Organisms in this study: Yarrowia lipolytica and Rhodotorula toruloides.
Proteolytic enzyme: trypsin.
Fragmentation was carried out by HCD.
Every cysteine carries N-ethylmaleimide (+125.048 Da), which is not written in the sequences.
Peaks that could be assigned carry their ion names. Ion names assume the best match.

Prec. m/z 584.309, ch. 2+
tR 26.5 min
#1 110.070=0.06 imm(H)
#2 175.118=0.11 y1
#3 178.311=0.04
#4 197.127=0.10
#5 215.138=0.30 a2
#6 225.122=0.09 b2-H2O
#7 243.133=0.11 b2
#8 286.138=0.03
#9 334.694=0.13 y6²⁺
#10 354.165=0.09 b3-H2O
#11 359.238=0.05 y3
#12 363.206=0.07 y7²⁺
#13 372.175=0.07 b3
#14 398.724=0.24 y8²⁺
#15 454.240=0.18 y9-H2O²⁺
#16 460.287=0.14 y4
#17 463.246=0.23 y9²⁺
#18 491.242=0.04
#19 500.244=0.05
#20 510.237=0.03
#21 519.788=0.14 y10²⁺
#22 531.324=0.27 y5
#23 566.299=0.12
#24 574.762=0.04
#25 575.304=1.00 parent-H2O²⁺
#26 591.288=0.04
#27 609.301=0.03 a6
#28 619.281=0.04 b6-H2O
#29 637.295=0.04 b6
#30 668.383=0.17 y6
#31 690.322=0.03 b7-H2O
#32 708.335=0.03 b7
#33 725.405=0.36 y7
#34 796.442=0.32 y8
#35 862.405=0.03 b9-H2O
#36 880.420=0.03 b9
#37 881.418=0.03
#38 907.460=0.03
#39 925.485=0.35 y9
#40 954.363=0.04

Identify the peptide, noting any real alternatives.
ELEAGHATALR [0.99]

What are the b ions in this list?
b2, b3, b6, b7 and b9.